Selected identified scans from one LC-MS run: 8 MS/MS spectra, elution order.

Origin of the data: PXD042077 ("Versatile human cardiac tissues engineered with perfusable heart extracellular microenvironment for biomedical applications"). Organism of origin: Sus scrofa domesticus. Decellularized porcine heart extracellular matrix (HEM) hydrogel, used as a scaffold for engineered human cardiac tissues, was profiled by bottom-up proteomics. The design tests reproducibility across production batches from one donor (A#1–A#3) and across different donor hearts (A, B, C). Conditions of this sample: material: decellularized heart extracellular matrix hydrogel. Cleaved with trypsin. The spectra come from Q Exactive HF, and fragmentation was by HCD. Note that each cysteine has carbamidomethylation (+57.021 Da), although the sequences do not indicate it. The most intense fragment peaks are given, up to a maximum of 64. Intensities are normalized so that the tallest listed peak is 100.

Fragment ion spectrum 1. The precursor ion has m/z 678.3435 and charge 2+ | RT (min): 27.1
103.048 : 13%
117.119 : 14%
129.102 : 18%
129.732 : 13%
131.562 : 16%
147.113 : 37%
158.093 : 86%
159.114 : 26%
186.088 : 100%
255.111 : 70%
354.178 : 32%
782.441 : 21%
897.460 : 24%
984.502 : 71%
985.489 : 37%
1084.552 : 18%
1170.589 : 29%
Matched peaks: y1 = 147.113; y7 = 782.441; y8 = 897.460; y9 = 984.502; y11 = 1170.589; b2 = 186.088; y1-18 = 129.102; b3-18 = 255.111; b4-18 = 354.178; a2 = 158.093
Best match: NASVSDSGKYTVK (confidence 0.90)
Mods: none | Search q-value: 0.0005

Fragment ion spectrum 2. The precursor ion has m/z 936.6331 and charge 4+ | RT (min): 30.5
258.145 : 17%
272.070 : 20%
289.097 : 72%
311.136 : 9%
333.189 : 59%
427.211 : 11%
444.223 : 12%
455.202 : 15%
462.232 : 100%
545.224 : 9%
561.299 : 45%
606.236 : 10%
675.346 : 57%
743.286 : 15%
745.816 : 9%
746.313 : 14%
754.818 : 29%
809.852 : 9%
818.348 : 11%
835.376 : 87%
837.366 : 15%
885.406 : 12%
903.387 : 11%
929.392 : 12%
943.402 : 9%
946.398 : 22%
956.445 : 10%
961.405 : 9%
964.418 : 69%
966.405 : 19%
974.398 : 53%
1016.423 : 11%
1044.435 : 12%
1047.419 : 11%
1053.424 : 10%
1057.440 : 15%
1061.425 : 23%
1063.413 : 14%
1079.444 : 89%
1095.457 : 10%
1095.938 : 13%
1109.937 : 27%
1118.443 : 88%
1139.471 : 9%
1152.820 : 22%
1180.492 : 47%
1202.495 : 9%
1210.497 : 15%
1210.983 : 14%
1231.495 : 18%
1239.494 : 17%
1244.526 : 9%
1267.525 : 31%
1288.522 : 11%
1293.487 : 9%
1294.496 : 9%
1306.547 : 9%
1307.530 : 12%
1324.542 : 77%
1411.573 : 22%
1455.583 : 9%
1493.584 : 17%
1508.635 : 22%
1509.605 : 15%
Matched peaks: y3 = 333.189; y4 = 462.232; y5 = 561.299; y6 = 675.346; y7 = 835.376; y8 = 964.418; y9 = 1079.444; y10 = 1180.492; y11 = 1267.525; y12 = 1324.542; y13 = 1411.573; y14 = 1508.635; y14(2+) = 754.818; b2 = 289.097; b5 = 606.236; b6 = 743.286; b8 = 943.402; b11 = 1244.526; b18(2+) = 1061.425; b19(2+) = 1118.443; b21(2+) = 1210.497; y4-18 = 444.223; y7-17 = 818.348; y8-18 = 946.398; y12-18 = 1306.547; y12-17 = 1307.530; y14-18(2+) = 745.816; y14-17(2+) = 746.313; b2-17 = 272.070; b19-17(2+) = 1109.937; internal PGYH = 455.202; internal PSGSTD = 545.224
Best match: CQPGYHSLTEAGCRPCSCNPSGSTDECNVETGR (confidence 0.99)
Mods: only the fixed ones | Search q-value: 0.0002

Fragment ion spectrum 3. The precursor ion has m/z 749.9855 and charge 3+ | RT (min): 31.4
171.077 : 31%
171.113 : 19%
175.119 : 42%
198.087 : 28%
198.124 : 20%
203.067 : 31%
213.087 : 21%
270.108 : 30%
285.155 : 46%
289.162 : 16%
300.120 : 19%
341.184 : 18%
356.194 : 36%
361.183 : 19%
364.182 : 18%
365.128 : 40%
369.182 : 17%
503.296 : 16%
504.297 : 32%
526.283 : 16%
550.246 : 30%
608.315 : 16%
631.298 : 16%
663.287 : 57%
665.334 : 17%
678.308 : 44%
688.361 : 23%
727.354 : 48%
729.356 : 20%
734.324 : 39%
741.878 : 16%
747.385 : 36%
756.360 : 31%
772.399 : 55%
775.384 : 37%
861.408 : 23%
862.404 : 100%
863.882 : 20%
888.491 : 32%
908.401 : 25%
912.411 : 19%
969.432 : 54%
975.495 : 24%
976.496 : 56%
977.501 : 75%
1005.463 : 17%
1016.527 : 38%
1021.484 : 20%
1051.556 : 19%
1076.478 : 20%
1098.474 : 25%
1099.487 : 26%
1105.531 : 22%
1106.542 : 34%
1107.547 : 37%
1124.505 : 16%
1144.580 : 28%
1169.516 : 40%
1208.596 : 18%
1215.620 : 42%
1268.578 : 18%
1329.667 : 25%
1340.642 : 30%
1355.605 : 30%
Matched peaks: y1 = 175.119; y5 = 550.246; y6 = 678.308; y8 = 912.411; y9 = 969.432; y10 = 1098.474; y11 = 1169.516; y12 = 1268.578; y13 = 1355.605; y15(2+) = 756.360; y17(2+) = 862.404; b3 = 365.128; internal PDG = 270.108; y10 iso1 = 1099.487
Best match: FGCCPDGVSVAEGPHQAGCSR (confidence 0.99)
Mods: only the fixed ones | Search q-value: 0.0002

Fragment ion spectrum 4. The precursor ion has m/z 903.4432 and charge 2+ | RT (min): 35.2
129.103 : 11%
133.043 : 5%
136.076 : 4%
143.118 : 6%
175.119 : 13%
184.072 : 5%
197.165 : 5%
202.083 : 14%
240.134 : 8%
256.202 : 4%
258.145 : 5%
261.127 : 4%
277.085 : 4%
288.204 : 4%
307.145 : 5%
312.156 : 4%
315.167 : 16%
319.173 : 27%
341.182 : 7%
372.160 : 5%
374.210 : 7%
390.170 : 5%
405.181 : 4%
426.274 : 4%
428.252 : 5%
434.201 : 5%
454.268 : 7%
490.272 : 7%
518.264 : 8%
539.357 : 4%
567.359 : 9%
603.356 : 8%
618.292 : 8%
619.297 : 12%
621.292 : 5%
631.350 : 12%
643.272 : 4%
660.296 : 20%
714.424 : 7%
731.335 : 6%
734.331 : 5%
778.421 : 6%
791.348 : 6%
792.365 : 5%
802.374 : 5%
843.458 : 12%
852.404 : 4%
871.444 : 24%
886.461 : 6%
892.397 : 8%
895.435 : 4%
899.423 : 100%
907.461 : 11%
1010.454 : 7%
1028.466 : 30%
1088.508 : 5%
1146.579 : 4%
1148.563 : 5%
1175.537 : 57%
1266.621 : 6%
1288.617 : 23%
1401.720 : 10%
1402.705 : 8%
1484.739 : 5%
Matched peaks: y1 = 175.119; y3 = 319.173; y4 = 434.201; y6 = 660.296; y7 = 731.335; y8 = 802.374; y9 = 899.423; y10 = 1028.466; y11 = 1175.537; y12 = 1288.617; b2 = 258.145; b3 = 405.181; b4 = 518.264; b5 = 631.350; b6 = 778.421; b7 = 907.461; b10 = 1146.579; y6-17 = 643.272; y10-18 = 1010.454; y14-64 = 1484.739; b2-18 = 240.134; b3-64 = 341.182; b4-64 = 454.268; b6-64 = 714.424; b7-64 = 843.458; a4 = 490.272; a5 = 603.356; parent-64(2+) = 871.444; internal M(+15.99)L = 261.127; internal EM(+15.99) = 277.085; internal EM(+15.99)L-18 = 372.160; internal M(+15.99)LL = 374.210; internal EM(+15.99)L = 390.170
Best match: KEM(+15.99)LLFEPAAPEDSGR (confidence 0.99)
Mods: oxidation on M3 | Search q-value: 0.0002

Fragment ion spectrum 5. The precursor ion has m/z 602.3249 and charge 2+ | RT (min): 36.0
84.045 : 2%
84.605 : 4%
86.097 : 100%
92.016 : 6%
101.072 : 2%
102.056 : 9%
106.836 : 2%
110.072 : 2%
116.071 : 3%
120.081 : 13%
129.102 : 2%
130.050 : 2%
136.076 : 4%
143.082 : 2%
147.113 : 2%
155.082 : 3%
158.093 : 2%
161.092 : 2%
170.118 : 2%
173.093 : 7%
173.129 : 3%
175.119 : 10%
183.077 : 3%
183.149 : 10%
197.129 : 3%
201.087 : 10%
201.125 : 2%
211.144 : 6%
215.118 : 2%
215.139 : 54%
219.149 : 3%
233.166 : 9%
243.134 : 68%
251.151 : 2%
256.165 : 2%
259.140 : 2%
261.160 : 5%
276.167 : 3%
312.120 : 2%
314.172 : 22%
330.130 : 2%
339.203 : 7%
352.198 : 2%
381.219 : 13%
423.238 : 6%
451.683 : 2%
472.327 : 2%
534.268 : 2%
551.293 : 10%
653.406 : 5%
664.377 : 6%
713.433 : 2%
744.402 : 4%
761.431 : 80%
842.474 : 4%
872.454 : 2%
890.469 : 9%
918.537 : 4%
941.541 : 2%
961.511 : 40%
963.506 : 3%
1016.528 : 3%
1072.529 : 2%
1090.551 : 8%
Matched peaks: y1 = 175.119; y2 = 276.167; y3 = 423.238; y4 = 551.293; y5 = 664.377; y6 = 761.431; y6(2+) = 381.219; y7 = 890.469; y8 = 961.511; y9 = 1090.551; b2 = 243.134; b3 = 314.172; y1-17 = 158.093; y2-17 = 259.140; y4-17 = 534.268; y6-17 = 744.402; y7-18 = 872.454; y9-18 = 1072.529; a2 = 215.139; internal EA-28 = 173.093; internal EA-18 = 183.077; internal PI-28 = 183.149; internal EA = 201.087; internal PI = 211.144; internal EAE-18 = 312.120; internal EAE = 330.130; internal PIQ = 339.203; immonium E-18 = 84.045; immonium L/I = 86.097; immonium Q = 101.072; immonium E = 102.056; immonium F = 120.081
Best match: IEAEPIQFTR (confidence 0.99)
Mods: none | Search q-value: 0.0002 | Organism: Sus scrofa

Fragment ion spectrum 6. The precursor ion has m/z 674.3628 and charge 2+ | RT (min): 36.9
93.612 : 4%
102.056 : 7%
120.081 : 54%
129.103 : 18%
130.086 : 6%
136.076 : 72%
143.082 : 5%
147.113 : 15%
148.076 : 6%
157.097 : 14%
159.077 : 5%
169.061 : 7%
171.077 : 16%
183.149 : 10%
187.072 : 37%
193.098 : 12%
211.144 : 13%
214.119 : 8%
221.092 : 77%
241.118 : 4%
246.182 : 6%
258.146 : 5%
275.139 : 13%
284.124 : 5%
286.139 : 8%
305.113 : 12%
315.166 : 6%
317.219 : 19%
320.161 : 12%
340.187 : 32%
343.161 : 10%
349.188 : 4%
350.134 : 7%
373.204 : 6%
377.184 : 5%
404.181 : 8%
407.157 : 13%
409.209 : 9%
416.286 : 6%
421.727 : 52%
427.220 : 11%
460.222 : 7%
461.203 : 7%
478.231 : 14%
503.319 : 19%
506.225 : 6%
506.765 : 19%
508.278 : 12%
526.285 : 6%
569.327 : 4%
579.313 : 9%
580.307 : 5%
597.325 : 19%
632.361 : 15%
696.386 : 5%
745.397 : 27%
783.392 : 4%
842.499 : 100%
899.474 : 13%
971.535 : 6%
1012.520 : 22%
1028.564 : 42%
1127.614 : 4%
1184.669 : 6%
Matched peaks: y1 = 147.113; y2 = 246.182; y3 = 317.219; y4 = 416.286; y5 = 503.319; y6 = 632.361; y8 = 842.499; y9 = 971.535; y10 = 1028.564; b2 = 221.092; b3 = 320.161; b4 = 377.184; b5 = 506.225; y1-18 = 129.103; y1-17 = 130.086; a2 = 193.098; a4 = 349.188; a5 = 478.231; internal GV = 157.097; internal GE-28 = 159.077; internal GE-18 = 169.061; internal PL-28 = 183.149; internal GE = 187.072; internal PL = 211.144; internal GVG = 214.119; internal SVA = 258.146; internal GEP = 284.124; internal VGE = 286.139; internal EPL = 340.187; internal GVGE = 343.161; internal PLES = 427.220; internal PLESV = 526.285; internal PLESVA = 597.325; immonium E = 102.056; immonium Y = 136.076
Best match: YGVGEPLESVAVK (confidence 0.99)
Mods: none | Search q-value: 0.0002

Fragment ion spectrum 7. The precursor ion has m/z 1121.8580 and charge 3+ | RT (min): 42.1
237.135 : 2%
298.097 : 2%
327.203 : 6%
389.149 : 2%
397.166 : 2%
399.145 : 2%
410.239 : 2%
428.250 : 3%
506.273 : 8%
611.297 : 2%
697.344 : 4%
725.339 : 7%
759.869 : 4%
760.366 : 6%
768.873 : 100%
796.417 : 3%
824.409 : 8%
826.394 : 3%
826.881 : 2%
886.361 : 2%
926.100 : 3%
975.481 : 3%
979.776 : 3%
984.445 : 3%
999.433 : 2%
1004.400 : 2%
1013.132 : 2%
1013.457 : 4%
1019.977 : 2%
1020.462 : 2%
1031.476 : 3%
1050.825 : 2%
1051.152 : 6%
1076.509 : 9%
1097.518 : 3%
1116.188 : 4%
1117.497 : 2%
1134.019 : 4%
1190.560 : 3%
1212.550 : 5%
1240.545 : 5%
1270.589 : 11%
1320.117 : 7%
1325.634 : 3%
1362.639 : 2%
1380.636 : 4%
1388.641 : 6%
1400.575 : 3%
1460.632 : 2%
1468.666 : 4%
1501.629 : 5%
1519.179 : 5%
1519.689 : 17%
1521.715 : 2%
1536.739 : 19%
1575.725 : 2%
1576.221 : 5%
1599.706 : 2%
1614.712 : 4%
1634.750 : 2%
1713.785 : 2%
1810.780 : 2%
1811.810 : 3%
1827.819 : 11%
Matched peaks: y4 = 506.273; y13 = 1536.739; y13(2+) = 768.873; y14(2+) = 826.394; y17(2+) = 1019.977; y18(2+) = 1076.509; y19(2+) = 1134.019; y20(2+) = 1190.560; y21(2+) = 1270.589; y22(2+) = 1320.117; y23(2+) = 1388.641; y24(2+) = 1468.666; y25(2+) = 1519.179; y26(2+) = 1575.725; y26(3+) = 1050.825; b3 = 327.203; b4 = 428.250; b6 = 725.339; b7 = 824.409; b8 = 984.445; b9 = 1097.518; b10 = 1212.550; b11 = 1325.634; b13 = 1599.706; b15 = 1827.819; y8-17 = 975.481; y13-18(2+) = 759.869; y13-17(2+) = 760.366; y14-17 = 1634.750; b4-18 = 410.239; b15-17 = 1810.780; a6 = 697.344; a7 = 796.417; parent-17(3+) = 1116.188; internal HV = 237.135; internal CH = 298.097; internal CLD = 389.149; internal CHV = 397.166; internal TCH = 399.145; y26(3+) iso1 = 1051.152; y25(2+) iso1 = 1519.689; y26(2+) iso1 = 1576.221
Best match: NVLTCHVCLDICNIDPSCSLGSWRPSFR (confidence 0.99)
Mods: only the fixed ones | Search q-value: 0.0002

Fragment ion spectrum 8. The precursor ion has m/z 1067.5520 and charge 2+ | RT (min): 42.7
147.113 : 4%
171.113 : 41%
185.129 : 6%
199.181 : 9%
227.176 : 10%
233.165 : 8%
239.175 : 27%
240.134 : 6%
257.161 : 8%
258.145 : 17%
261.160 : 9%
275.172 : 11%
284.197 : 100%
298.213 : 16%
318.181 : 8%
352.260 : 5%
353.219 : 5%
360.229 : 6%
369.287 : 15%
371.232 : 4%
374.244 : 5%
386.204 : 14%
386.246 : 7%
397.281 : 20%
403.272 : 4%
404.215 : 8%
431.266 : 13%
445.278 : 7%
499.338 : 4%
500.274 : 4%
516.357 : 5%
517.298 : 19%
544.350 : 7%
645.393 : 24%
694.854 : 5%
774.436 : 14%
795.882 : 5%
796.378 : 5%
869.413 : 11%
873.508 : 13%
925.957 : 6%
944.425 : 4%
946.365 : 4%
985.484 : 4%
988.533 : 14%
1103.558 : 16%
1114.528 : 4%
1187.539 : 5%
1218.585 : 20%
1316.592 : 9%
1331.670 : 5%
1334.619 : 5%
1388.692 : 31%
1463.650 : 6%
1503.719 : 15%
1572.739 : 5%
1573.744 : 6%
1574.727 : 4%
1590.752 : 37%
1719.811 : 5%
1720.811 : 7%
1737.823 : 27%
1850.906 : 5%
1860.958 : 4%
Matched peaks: y1 = 147.113; y2 = 275.172; y3 = 404.215; y4 = 517.298; y5 = 645.393; y6 = 774.436; y7 = 873.508; y8 = 988.533; y9 = 1103.558; y10 = 1218.585; y11 = 1331.670; y12 = 1388.692; y12(2+) = 694.854; y13 = 1503.719; y14 = 1590.752; y14(2+) = 795.882; y15 = 1737.823; y15(2+) = 869.413; y16 = 1850.906; y16(2+) = 925.957; b2 = 171.113; b3 = 284.197; b4 = 397.281; b5 = 544.350; y2-18 = 257.161; y2-17 = 258.145; y3-18 = 386.204; y4-17 = 500.274; y14-18 = 1572.739; y15-18 = 1719.811; b18-18(2+) = 985.484; a4 = 369.287; a5 = 516.357; internal AL = 185.129; internal LL-28 = 199.181; internal LL = 227.176; internal LF-28 = 233.165; internal LF = 261.160; internal ALL = 298.213; internal EKL-18 = 353.219; internal EKL = 371.232; internal LLF = 374.244; y14(2+) iso1 = 796.378; y14-18 iso1 = 1573.744; y15-18 iso1 = 1720.811
Best match: VALLFSDGLDDDVEKLEQK (confidence 0.99)
Mods: none | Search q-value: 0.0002